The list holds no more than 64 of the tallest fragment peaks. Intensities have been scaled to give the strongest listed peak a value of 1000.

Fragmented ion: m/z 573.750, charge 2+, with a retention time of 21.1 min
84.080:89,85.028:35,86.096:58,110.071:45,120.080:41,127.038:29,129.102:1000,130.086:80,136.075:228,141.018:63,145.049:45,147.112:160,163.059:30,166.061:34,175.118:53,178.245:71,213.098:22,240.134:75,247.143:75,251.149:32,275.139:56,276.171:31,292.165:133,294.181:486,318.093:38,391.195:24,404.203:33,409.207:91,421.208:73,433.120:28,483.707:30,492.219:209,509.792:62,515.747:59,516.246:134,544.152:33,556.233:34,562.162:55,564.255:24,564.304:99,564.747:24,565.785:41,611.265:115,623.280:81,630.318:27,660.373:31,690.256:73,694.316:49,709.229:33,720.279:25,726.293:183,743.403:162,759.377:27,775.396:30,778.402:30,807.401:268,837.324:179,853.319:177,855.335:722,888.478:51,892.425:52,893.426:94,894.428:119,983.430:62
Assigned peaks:
84.080 imm K-NH3
120.080 imm F
129.102 y1-H2O
130.086 y1-NH3
136.075 imm Y
147.112 y1
275.139 b2-NH3
276.171 y2-H2O
292.165 b2
294.181 y2
318.093 internal DSD
391.195 y3-H2O
409.207 y3
421.208 b3
433.120 internal DSDD
483.707 y8-NH3++
492.219 y8++
564.747 parent-H2O++
611.265 y5
720.279 b6-H2O
726.293 y6
837.324 y7-H2O
853.319 b7
855.335 y7
983.430 y8
Proposed sequence: YKEDSDDFK
Reliability: 0.99
Other possibilities: n/a
Modified residues: none; Elemental formula: C50H71N11O20; Calculated mass: 1145.4877 Da; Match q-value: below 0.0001; Observed mass: 1145.485 Da; Residues the ladder does not order: S5-D6

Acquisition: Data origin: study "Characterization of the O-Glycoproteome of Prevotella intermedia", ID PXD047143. Sample organism: Prevotella intermedia ATCC 25611 = DSM 20706. Conditions of this sample: strain: ATCC 25611. The peptides come from proteins digested with trypsin. Acquisition instrument: Orbitrap Fusion Lumos.